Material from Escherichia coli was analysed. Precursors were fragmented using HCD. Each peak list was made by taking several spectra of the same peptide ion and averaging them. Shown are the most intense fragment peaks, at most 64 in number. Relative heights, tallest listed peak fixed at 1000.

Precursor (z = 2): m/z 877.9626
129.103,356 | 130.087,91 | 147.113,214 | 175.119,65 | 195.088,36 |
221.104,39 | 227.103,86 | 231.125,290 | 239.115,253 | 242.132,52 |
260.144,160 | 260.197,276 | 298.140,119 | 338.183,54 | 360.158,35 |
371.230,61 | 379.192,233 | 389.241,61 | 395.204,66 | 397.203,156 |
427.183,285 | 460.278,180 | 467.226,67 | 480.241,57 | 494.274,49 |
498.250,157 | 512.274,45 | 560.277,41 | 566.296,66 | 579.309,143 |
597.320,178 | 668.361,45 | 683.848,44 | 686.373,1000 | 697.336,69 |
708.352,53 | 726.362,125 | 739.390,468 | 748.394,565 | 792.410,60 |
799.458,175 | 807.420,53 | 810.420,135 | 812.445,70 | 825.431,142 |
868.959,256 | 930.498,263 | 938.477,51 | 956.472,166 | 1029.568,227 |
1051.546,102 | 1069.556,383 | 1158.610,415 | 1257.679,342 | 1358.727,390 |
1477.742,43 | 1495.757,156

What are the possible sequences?
1. MKHTVEVMIPEAEIK [very high]

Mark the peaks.
686.373 y6, 1158.610 y10, 1358.727 y12, 1069.556 b9, 129.103 y1-H2O, 1257.679 y11, 427.183 PEAE internal, 260.197 y2, 930.498 y8, 868.959 precursor-H2O^2+, 239.115 HT internal, 379.192 b3-H2O, 1029.568 y9, 147.113 y1, 460.278 y4, 597.320 b5, 799.458 y7, 956.472 b8, 260.144 b2, 498.250 b4, 397.203 b3, 579.309 b5-H2O, 825.431 b7, 726.362 b6, 298.140 PEA internal, 1051.546 b9-H2O, 130.087 y1-NH3, 227.103 PE internal, 812.445 y14^2+, 467.226 HTVE internal, 389.241 y3, 371.230 y3-H2O, 480.241 b4-H2O, 338.183 HTV internal, 807.420 b7-H2O, 708.352 b6-H2O, 242.132 b2-H2O, 668.361 y6-H2O, 683.848 b12^2+, 221.104 HT-H2O internal, 360.158 EVM internal

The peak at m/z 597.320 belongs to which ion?
m/z 597.320 is identified as b5, representing the first 5 residues (MKHTV), charge 1+.

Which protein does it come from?
Hypoxanthine phosphoribosyltransferase (hpt, P0A9M2), residues 1 to 15.

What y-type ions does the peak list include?
y1, y2, y3, y4, y6, y7, y8, y9, y10, y11, y12 and y14.

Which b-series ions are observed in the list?
b2, b3, b4, b5, b6, b7, b8, b9 and b12.